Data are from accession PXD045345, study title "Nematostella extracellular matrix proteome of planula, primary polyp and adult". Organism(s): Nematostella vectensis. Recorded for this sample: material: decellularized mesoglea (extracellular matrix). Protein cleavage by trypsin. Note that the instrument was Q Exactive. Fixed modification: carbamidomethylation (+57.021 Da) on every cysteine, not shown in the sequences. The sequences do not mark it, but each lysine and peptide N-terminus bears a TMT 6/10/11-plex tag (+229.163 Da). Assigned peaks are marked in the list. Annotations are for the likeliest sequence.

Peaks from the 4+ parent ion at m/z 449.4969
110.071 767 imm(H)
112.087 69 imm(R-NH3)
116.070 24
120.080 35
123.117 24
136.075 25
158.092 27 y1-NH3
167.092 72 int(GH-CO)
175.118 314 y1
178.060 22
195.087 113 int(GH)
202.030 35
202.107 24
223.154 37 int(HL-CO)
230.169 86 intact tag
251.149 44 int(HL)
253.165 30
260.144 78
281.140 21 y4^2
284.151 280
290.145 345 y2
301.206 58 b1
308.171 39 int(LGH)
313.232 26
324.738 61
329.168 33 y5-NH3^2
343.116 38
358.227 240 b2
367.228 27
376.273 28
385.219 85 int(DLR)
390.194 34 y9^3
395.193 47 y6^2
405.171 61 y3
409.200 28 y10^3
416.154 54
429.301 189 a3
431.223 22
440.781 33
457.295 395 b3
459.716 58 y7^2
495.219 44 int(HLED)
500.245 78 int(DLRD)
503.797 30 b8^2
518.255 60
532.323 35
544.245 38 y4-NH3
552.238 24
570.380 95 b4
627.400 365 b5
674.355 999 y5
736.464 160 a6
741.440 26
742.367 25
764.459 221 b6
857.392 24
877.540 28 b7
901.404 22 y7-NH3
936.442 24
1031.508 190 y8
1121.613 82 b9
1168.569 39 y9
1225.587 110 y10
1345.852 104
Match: AGVLGHLEDLRDDR
Estimated probability: 99%
Other contenders: -
Molecular formula: C73[13C]4H128N23[15N]O25 | Precursor mass error: -0.1 ppm | Explained intensity: 83% | Cleavages seen: 13 of 13 | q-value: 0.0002 | Organism: Nematostella vectensis | Neutral mass: 1793.958 Da